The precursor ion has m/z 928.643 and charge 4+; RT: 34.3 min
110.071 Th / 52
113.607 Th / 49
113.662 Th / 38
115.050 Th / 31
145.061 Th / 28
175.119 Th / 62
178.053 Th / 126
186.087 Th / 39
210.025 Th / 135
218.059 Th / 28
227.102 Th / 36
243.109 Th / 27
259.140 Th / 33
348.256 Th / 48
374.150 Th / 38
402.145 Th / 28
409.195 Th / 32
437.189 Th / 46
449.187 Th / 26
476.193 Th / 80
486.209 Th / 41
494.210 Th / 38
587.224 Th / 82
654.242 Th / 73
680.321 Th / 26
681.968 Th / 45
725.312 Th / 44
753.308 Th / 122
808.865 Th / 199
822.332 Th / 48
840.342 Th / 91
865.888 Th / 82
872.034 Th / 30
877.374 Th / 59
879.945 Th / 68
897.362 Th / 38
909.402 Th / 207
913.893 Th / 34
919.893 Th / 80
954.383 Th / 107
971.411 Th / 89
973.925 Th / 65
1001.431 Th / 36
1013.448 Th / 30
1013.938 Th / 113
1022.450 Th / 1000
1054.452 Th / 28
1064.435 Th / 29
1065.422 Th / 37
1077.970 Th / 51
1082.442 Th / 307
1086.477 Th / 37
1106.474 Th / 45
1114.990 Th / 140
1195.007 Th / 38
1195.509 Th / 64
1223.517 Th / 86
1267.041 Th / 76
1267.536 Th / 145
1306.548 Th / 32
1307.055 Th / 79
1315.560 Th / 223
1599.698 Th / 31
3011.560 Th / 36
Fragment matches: 175.119 (y1), 680.321 (y12(2+)), 808.865 (y14(2+)), 865.888 (y15(2+)), 909.402 (y16(2+)), 973.925 (y17(2+)), 1022.450 (y18(2+)), 681.968 (y18(3+)), 1086.477 (y19(2+)), 1114.990 (y20(2+)), 1195.007 (y21(2+)), 1223.517 (y22(2+)), 1267.041 (y23(2+)), 1315.560 (y24(2+)), 877.374 (y24(3+)), 115.050 (b2), 243.109 (b3), 437.189 (b5), 494.210 (b6), 654.242 (b7), 753.308 (b8), 840.342 (b9), 897.362 (b10), 449.187 (b10(2+)), 954.383 (b11), 1082.442 (b12), 1599.698 (y14-NH3), 1013.448 (y18-H2O(2+)), 1013.938 (y18-NH3(2+)), 1077.970 (y19-NH3(2+)), 1106.474 (y20-NH3(2+)), 1307.055 (y24-NH3(2+)), 822.332 (b9-H2O), 1064.435 (b12-H2O), 1065.422 (b12-NH3), 409.195 (a5), 725.312 (a8), 1054.452 (a12), 145.061 (int SG), 186.087 (int GQ), 218.059 (int GC(cam)), 227.102 (int PE), 402.145 (int PSGC(cam)), 587.224 (int PSGC(cam)GQ), 110.071 (imm H), 1195.509 (y21(2+) M+1), 1267.536 (y23(2+) M+1)
Peptide call: GGQGHGC(cam)VSGGQPSGC(cam)GQPESNPC(cam)SQSYSQRGYGAR
Estimated probability: 0.99
Modifications: carbamidomethylation on C7, carbamidomethylation on C16 and carbamidomethylation on C24 | Intensity explained: 81% | Bond coverage: 22 of 35 | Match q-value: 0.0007 | Protein's organism: Homo sapiens

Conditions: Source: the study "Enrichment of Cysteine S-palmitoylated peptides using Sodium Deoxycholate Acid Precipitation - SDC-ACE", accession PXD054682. Organisms in this study: Acyrthosiphon pisum and Mus musculus. The sample: material: tissue membrane protein fraction (pooled TMT mix of six tissues); tmt channels: kidney, heart, brain, liver, brown adipose tissue, white adipose tissue (2 replicates each), tissue mixture; extract: SDC-ACE enriched de-palmitoylated peptides; method: TMTpro labelling, high pH RP fractionation, Orbitrap Exploris 480, HCD; fraction: high pH fraction 04. Proteins were cut into peptides with trypsin. Fragmentation by HCD.